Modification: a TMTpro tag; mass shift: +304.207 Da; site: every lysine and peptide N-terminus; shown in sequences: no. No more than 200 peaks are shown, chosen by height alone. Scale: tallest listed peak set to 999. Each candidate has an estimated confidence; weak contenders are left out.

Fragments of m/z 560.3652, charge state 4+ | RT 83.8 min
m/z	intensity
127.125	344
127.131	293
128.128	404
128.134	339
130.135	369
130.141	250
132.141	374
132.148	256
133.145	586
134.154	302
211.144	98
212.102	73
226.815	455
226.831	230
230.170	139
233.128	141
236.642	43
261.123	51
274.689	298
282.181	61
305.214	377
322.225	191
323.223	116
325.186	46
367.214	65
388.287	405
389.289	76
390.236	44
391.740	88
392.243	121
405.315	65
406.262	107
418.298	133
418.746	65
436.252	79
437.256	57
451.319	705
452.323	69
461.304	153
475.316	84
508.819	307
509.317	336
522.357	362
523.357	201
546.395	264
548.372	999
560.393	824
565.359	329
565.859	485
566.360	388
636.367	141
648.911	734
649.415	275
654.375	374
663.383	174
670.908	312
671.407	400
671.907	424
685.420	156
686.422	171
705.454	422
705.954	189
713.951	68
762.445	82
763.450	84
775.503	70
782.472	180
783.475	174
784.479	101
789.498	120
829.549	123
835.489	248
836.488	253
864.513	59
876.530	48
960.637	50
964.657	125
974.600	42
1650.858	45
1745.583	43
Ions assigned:
ion	m/z
y1+	451.319
y2+	548.372
y2++	274.689
y5+	829.549
b1+	406.262
b3+	654.375
b5+	864.513
b6++	648.911
b7++	705.454
b9++	789.498
b3-H2O+	636.367
internal LPA	282.181
tag ion	305.214
tag reporter	127.125
tag reporter	127.131
tag reporter	128.128
tag reporter	128.134
tag reporter	130.135
tag reporter	130.141
tag reporter	132.141
tag reporter	132.148
tag reporter	133.145
tag reporter	134.154
y1+ isotope	452.323
b6++ isotope	649.415
b7++ isotope	705.954
Possible identities:
#1 TFTPIKLPALPK	99%
Modified residues: only the fixed ones | Mass error: -0.7 ppm | Bonds covered: 8 of 11 | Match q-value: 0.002 | Taxon: Bdellovibrio bacteriovorus | Measured neutral mass: 2237.432 Da

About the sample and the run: The biological source of the sample is Bdellovibrio bacteriovorus HD100. Protease for the digest: trypsin. The mass spectrometer used for acquisition was Orbitrap Fusion Lumos.